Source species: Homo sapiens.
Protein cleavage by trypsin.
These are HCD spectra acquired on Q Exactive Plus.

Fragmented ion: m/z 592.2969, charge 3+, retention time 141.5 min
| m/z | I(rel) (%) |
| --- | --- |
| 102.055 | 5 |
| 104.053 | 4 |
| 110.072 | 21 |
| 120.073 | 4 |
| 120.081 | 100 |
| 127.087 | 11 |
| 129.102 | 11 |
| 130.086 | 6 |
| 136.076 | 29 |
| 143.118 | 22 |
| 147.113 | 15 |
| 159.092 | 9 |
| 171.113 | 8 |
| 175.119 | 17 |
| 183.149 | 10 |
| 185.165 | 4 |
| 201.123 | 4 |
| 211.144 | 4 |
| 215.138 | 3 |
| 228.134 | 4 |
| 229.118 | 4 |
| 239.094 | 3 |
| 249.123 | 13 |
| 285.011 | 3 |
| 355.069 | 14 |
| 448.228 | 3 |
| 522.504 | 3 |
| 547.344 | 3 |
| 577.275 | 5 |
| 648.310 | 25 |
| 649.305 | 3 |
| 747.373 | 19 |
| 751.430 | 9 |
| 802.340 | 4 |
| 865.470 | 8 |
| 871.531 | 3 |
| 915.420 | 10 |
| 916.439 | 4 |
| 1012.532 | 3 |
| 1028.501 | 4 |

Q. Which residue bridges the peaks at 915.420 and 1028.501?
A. For a gap of 113.081, the match is leucine or isoleucine (L/I), with residue mass 113.084.

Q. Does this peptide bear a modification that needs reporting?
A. No modification to report.

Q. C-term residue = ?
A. Arginine, R.

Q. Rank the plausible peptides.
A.
#1 EVHDSYALLVAESWR, 0.99

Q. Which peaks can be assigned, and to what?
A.
a1	102.055
imm H	110.072
imm Y	136.076
imm W	159.092
y1	175.119
a2	201.123
b2	229.118
y3	448.228
y4	577.275
y5	648.310
y6	747.373
b7	802.340
b8	915.420
b9	1028.501

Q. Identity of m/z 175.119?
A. Peak at m/z 175.119, assigned y1: the last residue (R), charge 1+.